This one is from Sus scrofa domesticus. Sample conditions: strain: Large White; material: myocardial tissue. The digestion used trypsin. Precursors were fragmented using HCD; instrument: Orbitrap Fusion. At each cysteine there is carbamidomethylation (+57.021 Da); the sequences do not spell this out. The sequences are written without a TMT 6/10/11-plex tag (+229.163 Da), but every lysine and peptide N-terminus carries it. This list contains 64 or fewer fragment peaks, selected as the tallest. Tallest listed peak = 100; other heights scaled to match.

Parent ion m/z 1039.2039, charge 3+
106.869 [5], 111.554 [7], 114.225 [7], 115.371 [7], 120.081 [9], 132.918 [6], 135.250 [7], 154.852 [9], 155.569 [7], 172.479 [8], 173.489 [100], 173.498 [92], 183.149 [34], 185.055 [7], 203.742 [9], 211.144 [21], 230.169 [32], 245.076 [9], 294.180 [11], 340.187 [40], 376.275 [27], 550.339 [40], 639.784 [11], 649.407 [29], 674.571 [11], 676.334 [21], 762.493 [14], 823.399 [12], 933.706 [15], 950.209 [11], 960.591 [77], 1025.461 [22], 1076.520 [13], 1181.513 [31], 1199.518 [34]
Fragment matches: 376.275 y1 +K, 550.339 y3 +SS, 649.407 y4 +V, 762.493 y5 +L, 960.591 y7 +PT, 676.334 b4, 823.399 b5 +F, 1025.461 b7 +SD, 1199.518 b9 +SS, 1181.513 b9-H2O, 340.187 internal PIE, 120.081 imm(F), 230.169 whole tag
Sequence: ESETFSDSSPIEIIDEFPTLVSSK
Chance of being right: 0.90
Alternative assignments: none
Precursor mass error: -0.1 ppm; Intensity explained: 49%; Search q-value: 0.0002; Protein match: Reticulon (RTN4, A0A8D1UIZ3); Position in protein: 862-885; Measured neutral mass: 3114.590 Da; Order taken from the database: E1-T4, S6-D7, P10-F17, P18-T19